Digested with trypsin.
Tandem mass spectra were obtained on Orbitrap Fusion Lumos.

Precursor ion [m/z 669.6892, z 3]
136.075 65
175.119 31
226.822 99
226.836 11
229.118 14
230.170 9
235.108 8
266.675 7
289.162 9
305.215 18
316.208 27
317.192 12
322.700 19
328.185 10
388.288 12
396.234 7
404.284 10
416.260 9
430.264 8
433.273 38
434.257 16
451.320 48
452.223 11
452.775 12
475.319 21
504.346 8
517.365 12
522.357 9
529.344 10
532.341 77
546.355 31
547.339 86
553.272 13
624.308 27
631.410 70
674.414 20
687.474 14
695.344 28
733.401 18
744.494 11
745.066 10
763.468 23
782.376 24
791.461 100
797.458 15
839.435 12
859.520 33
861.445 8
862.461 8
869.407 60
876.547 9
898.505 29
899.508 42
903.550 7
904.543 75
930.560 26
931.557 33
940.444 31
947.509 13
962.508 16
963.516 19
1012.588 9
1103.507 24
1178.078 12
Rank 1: (+304.21)-EIPFLYASSAATYGGR (very high)
Modifications: a TMTpro tag on the N-terminus
Explained intensity: 41%
Neutral mass: 2006.046 Da
Annotated peaks: 136.08 [immonium Y]; 175.12 [y1]; 289.16 [y3]; 305.22 [whole tag]; 434.26 [b1]; 452.22 [y4]; 547.34 [b2]; 553.27 [y5]; 624.31 [y6]; 695.34 [y7]; 763.47 [a4]; 782.38 [y8]; 791.46 [b4]; 869.41 [y9]; 876.55 [a5]; 904.54 [b5]; 940.44 [y10]; 1103.51 [y11]